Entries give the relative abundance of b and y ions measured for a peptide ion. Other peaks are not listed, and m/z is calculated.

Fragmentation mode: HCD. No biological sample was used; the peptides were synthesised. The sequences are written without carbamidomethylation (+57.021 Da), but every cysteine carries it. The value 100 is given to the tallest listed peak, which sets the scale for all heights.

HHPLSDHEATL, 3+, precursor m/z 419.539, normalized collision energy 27
132.102 68 y1
138.066 2 b2^2+
233.150 20 y2
243.135 5 b4^2+
275.125 100 b2
344.164 2 b6^2+
412.694 37 b7^2+
477.215 81 b8^2+
491.746 3 y9^2+
512.733 78 b9^2+
563.257 31 b10^2+
572.294 42 b5
687.321 13 b6
772.347 8 y7
824.380 5 b7

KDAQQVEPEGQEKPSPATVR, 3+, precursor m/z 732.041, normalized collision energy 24
175.119 12 y1
244.129 4 b2
315.166 5 b3
364.208 4 y7^2+
428.256 15 y8^2+
443.225 5 b4
492.777 3 y9^2+
543.325 3 y5
571.283 4 b5
585.317 22 y11^2+
605.789 4 b11^2+
670.352 18 b6
698.365 43 y13^2+
727.410 100 y7
734.357 12 b13^2+
762.886 22 y14^2+
799.394 35 b7
812.420 14 y15^2+
855.505 6 y8
876.450 10 y16^2+
975.998 10 y18^2+
1010.503 4 b19^2+
1025.490 13 b9
1033.511 19 y19^2+
1339.612 14 b12

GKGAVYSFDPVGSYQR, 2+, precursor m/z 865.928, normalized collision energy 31
175.119 8 y1
186.124 19 b2
243.145 4 b3
303.178 3 y2
314.182 20 b4
413.251 25 b5
461.225 1 y8^2+
466.241 3 y3
553.273 3 y4
576.314 11 b6
610.294 12 y5
659.807 1 y11^2+
663.346 4 b7
709.363 2 y6
806.416 100 y7
810.414 3 b8
837.418 1 y15^2+
921.442 13 y8
925.441 10 b9
1068.511 12 y9
1121.563 1 b11
1155.543 26 y10
1178.584 1 b12
1265.616 1 b13
1318.606 35 y11
1417.675 10 y12
1428.679 1 b14
1488.712 2 y13
1545.733 5 y14

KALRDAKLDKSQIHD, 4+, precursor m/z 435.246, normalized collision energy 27
134.045 33 y1
271.104 11 y2
300.143 3 y5^2+
380.568 7 b10^3+
384.188 6 y3
385.544 26 y10^3+
478.246 7 y8^2+
506.301 18 b9^2+
513.614 17 y13^3+
535.646 9 b14^3+
537.293 100 y14^3+
577.812 6 y10^2+
584.352 10 b5
599.278 15 y5
655.389 6 b6

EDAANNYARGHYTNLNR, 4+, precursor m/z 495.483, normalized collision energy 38
175.119 41 y1
245.077 11 b2
289.162 15 y2
402.246 22 y3
455.565 3 y11^3+
487.744 2 y8^2+
493.580 3 y12^3+
516.289 68 y4
565.794 10 y9^2+
601.313 67 y10^2+
617.337 100 y5
682.845 65 y11^2+
739.866 65 y12^2+
780.400 67 y6
796.887 30 y13^2+
832.406 13 y14^2+
917.459 3 y7
974.480 22 y8

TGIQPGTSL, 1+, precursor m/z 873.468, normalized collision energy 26
159.076 1 b2
219.134 1 y2
272.160 3 b3
320.182 1 y3
377.203 1 y4
400.219 6 b4
474.256 100 y5
497.272 1 b5
554.293 2 b6
602.314 6 y6
655.341 6 b7
715.398 1 y7
742.373 4 b8

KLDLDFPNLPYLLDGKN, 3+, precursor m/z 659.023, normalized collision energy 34
133.061 15 y1
242.186 5 b2
261.156 11 y2
318.177 30 y3
357.213 4 b3
415.228 5 b7^2+
433.204 85 y4
460.248 44 y8^2+
470.297 7 b4
472.248 10 b8^2+
528.790 11 b9^2+
546.288 57 y5
577.316 3 b10^2+
585.324 26 b5
658.848 15 b11^2+
659.372 60 y6
715.390 4 b12^2+
732.393 91 b6
822.436 29 y7
829.445 4 b7
867.441 3 y15^2+
919.488 85 y8
943.488 100 b8
1032.572 5 y9
1056.572 38 b9
1316.688 4 b11